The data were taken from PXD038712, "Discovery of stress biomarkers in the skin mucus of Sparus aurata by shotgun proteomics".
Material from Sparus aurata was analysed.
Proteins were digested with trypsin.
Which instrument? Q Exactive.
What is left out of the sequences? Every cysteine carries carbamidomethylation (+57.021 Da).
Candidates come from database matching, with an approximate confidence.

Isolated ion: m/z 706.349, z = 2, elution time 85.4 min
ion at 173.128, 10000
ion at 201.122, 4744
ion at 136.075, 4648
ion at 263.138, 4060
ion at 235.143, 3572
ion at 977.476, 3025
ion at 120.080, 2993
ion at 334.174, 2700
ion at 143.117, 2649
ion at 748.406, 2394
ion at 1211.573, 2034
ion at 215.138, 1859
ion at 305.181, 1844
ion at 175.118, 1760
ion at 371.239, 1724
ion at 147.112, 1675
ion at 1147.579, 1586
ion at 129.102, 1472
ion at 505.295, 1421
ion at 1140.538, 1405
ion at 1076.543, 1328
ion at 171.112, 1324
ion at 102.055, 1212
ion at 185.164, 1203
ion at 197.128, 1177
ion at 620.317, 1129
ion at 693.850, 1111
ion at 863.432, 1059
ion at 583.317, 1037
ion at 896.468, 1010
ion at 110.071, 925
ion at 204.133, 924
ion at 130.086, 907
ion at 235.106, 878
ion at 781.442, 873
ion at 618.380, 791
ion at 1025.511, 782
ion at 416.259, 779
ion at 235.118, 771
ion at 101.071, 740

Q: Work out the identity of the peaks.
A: y1 +K 147.112; y2 +G 204.133; y3 +T 305.181; y5 +TV 505.295; y6 +L 618.380; y7 +Y 781.442; y8 +D 896.468; y9 +E 1025.511; y10 +D 1140.538; y11 +A 1211.573; b2 +SL 201.122; y1-H2O 129.102; y1-NH3 130.086; a2 173.128; int(LT-H2O) 197.128; int(LT) 215.138; imm E 102.055; imm Y 136.075

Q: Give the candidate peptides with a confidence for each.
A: SLADEDYLTVTGK
Est. probability: 0.99
Could also be: none
Further peaks fit a co-eluting peptide: VYAVNDGFQGLAR (2+, m/z 705.36): y1 175.118; b2 263.138; b3 334.174; y4 416.259; y7 748.406; y8 863.432; y9 977.476; y10 1076.543; y11 1147.579